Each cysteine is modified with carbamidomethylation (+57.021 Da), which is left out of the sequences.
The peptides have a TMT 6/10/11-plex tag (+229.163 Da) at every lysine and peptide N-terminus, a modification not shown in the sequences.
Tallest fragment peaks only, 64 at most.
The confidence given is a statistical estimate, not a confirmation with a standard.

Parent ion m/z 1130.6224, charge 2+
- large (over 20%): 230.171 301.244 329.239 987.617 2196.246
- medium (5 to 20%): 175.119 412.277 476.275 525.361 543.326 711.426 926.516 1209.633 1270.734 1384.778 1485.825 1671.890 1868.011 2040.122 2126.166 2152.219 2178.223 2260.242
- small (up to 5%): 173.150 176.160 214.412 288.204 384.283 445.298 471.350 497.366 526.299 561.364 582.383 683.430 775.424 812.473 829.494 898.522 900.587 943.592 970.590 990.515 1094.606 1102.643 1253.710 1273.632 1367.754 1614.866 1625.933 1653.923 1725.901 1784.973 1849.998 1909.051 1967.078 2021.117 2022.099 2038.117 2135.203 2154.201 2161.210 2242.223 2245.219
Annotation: 175.119 (y1), 288.204 (y2), 543.326 (y5), 900.587 (y6), 987.617 (y7), 1102.643 (y8), 1270.734 (y10), 1384.778 (y11), 1485.825 (y12), 1614.866 (y13), 1671.890 (y14), 1784.973 (y15), 329.239 (b1), 476.275 (b2), 775.424 (b5), 990.515 (b7), 1273.632 (b10), 526.299 (y5-NH3), 970.590 (y7-NH3), 1253.710 (y10-NH3), 1367.754 (y11-NH3), 1868.011 (y16-CH4SO), 412.277 (b2-CH4SO), 525.361 (b3-CH4SO), 582.383 (b4-CH4SO), 711.426 (b5-CH4SO), 812.473 (b6-CH4SO), 926.516 (b7-CH4SO), 1094.606 (b9-CH4SO), 1209.633 (b10-CH4SO), 1653.923 (b12-CH4SO), 1909.051 (b15-CH4SO), 301.244 (a1), 561.364 (a3), 2260.242 (parent), 230.171 (cleaved tag)
Match: VM(ox)LGETNPADSKPGTIR
How sure: confident
Modifications: oxidation on M2
Chemical formula: C91[13C]8H168N24[15N]2O31S
Calculated monoisotopic mass: 2259.2299 Da
Backbone bonds with an ion: 13 of 16
Measured neutral mass: 2259.230 Da

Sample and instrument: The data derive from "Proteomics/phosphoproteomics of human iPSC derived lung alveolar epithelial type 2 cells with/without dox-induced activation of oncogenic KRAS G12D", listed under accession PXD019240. The sample analysed here came from Homo sapiens. Recorded for this sample: strain: iPSC line with NKX2-1 GFP and SFTPC tdTomato reporters; material: iPSC-derived alveolar epithelial type 2 cells; genotype: doxycycline-inducible KRAS G12D in AAVS1; extract: whole proteome; tmt mix: doxycycline vs vehicle. Protease: trypsin. Run on Q Exactive HF-X. Fragment m/z values are singly charged equivalents where a charge could be assigned, and as recorded otherwise.